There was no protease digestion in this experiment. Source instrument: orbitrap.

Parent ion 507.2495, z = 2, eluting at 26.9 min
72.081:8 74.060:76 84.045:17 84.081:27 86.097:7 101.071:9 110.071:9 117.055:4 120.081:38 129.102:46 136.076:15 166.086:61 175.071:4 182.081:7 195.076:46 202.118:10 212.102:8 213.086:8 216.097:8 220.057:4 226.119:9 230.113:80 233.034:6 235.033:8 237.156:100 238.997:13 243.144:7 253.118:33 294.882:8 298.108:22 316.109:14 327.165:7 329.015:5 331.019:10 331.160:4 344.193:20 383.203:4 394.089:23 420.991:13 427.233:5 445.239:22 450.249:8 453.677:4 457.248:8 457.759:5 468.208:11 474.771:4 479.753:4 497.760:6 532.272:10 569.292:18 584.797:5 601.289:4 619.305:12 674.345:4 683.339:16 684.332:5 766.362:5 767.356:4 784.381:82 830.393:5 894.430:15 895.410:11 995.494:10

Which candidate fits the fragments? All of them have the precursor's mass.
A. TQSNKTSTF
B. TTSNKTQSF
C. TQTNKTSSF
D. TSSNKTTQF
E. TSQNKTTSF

TQTNKTSSF, option C.

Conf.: very strong
Assigned peaks: a1 (74.060), immonium Q-NH3 (84.045), immonium K-NH3 (84.081), immonium Q (101.071), immonium F (120.081), y1 (166.086), int SS (175.071), a2 (202.118), b2-H2O (212.102), b2-NH3 (213.086), int TN (216.097), b2 (230.113), int NK (243.144), y2 (253.118), b3 (331.160), int TNK (344.193), int TNKT (445.239), y5 (569.292), b6 (674.345), y6 (683.339), y7-NH3 (767.356), y7 (784.381), b8-H2O (830.393), y8-H2O (894.430), y8-NH3 (895.410)